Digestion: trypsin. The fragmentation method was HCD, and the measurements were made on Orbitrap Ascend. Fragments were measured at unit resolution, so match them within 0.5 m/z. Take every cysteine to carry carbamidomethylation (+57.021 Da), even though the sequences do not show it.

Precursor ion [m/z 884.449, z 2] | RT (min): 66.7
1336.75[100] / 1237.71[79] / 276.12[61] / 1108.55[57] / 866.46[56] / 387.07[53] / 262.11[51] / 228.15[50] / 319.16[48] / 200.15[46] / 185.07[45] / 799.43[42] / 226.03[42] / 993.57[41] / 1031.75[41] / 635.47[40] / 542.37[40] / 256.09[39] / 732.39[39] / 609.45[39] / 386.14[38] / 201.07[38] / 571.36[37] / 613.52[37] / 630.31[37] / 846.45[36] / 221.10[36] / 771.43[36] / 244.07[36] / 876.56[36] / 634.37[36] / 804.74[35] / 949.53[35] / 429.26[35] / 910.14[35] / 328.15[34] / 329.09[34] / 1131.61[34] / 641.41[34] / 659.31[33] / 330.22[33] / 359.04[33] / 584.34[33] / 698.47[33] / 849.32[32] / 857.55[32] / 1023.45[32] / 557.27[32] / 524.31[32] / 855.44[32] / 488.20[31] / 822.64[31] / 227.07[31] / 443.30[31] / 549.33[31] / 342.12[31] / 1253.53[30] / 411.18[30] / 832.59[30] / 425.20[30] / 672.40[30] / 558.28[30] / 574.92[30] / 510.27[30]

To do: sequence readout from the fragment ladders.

In neutral form, the 2+ precursor at m/z 884.449 has a mass of 1766.883 Da.

y ions in order from the C-terminus, measured from water plus a proton (19.018):
y? 185.07: +166.05 = a stretch that the mass alone does not identify
y? 411.18: +226.11 = a gap that could be E + P, or L/I + L/I
y? 732.39: +321.21 = a stretch that the mass alone does not identify
y? 846.45: +114.06 = N
y? 993.57: +147.12 = F
y? 1108.55: +114.98 = D
y? 1237.71: +129.16 = E
y? 1336.75: +99.04 = V
From the last y ion to the intact peptide (MH+): 431.14 = a stretch that the mass alone does not identify

Reading from the N-terminal end, the b series starts at a proton (1.007):
b2 262.11: +261.10 = a gap that could be C(+57.02) + T, or F + N, or M(+15.99) + N
b3 319.16: +57.05 = G

b 319.16 plus y 1336.75 differs from the neutral mass plus two protons by 112.99 = L/I

So far the sequence reads [gap 261.10]GLVEDFN[gap 321.21][gap 226.11][gap 166.05], with masses in place of the unread parts. Each L may be isoleucine.

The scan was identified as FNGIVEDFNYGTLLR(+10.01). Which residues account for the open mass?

261.10 = FN (calculated 261.111)
321.21 = YGT (calculated 321.132)
226.11 = LL (calculated 226.168)
166.05 = R(+10.01) (calculated 166.109)
Total: 1766.887 Da calculated, 1766.883 Da from the precursor.

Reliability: high
What each peak is:
185.07	y1+
244.07	b2-H2O+
262.11	b2+
319.16	b3+
411.18	y3+
732.39	y6+
846.45	y7+
993.57	y8+
1108.55	y9+
1237.71	y10+
1336.75	y11+